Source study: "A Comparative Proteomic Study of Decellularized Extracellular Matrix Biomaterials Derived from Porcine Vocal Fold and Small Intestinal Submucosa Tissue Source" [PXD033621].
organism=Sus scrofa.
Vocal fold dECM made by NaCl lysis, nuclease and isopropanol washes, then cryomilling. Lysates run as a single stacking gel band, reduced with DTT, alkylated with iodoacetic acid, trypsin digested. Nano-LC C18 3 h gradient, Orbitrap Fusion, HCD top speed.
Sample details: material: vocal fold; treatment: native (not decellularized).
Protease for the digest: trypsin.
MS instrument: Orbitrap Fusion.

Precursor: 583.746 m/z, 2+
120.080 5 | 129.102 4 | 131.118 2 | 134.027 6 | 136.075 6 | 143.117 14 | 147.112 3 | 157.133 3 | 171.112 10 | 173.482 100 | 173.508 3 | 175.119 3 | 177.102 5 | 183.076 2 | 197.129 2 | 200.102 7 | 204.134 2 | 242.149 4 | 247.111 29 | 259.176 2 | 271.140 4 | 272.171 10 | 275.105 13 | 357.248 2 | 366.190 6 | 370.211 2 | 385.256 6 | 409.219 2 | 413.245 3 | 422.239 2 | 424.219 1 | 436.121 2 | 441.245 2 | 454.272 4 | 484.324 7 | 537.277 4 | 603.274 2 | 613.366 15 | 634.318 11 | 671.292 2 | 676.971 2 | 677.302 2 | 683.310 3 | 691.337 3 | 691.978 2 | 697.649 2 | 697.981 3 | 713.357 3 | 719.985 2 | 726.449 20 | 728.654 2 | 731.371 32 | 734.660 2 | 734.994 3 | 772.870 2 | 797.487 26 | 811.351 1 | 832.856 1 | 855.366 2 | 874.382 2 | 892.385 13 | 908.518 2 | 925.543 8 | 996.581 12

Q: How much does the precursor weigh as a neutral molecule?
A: Neutral mass: 1165.477 Da; formula: (m/z − 1.00728) × 2.

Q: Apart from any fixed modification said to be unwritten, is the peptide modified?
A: Yes. To report: carboxymethylation on C1 and carboxymethylation on C3.

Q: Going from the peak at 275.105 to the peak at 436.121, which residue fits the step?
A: Here the gap is 161.016, a match for cysteine (C) with carboxymethylation with its residue mass of 161.015.

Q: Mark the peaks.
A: 147.112 -> y1 +K; 204.134 -> y2 +G; 422.239 -> y4 +FA; 634.318 -> y6 +PD; 731.371 -> y7 +P; 366.190 -> y7++; 892.385 -> y8 +C(+58.01); 275.105 -> b2 +C(+58.01)L; 436.121 -> b3 +C(+58.01); 129.102 -> y1-H2O; 713.357 -> y7-H2O; 874.382 -> y8-H2O; 134.027 -> a1; 247.111 -> a2; 120.080 -> F immonium

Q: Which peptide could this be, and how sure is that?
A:
  C(+58.01)LC(+58.01)PPDFAGK 0.99

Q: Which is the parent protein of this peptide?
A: Ski oncogene (A0A480MYQ1), residues 600 to 609 (shared; other genes: 23).